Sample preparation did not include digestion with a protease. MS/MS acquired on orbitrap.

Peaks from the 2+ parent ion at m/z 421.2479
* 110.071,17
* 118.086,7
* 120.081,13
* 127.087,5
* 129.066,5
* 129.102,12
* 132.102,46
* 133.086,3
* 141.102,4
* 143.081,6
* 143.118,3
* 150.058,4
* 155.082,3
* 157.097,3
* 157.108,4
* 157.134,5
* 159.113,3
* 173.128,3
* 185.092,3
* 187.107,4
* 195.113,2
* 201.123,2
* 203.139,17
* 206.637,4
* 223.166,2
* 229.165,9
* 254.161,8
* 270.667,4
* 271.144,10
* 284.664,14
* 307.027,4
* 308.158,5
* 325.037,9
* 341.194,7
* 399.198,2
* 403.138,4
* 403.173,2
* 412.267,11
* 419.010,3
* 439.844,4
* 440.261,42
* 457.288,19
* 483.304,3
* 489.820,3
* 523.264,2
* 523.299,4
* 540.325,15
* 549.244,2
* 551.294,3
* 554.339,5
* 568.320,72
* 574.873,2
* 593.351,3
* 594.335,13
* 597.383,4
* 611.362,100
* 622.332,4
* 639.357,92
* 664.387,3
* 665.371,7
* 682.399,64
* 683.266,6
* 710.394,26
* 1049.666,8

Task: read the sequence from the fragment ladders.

The precursor at m/z 421.2479 with charge 2+ has a neutral mass of 840.481 Da.

b series, read from the N-terminus, beginning at a proton (1.007):
b2 254.161: +253.154 = tentatively P + R, order unknown
b3 341.194: +87.033 = S
b4 440.261: +99.067 = V
b5 568.320: +128.059 = Q
b6 639.357: +71.037 = A
b7 710.394: +71.037 = A
Subtracting water and the last b ion from MH+: 113.08 = L/I

From these steps alone: <gap 253.154>SVQAAL. Each L may be isoleucine.

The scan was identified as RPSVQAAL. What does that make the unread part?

The gap of 253.154 is RP, calculated 253.154.
Total: 840.482 Da calculated, 840.481 Da from the precursor.

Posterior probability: 0.99
Annotation:
611.362: a6
639.357: b6
568.320: b5
682.399: a7
132.102: y1
440.261: b4
710.394: b7
203.139: y2
540.325: a5
284.664: b5++
412.267: a4
254.161: b2
341.194: b3
143.081: int AA
622.332: b6-NH3
187.107: int SV
185.092: int PS
157.097: int PS-CO
159.113: int SV-CO
551.294: b5-NH3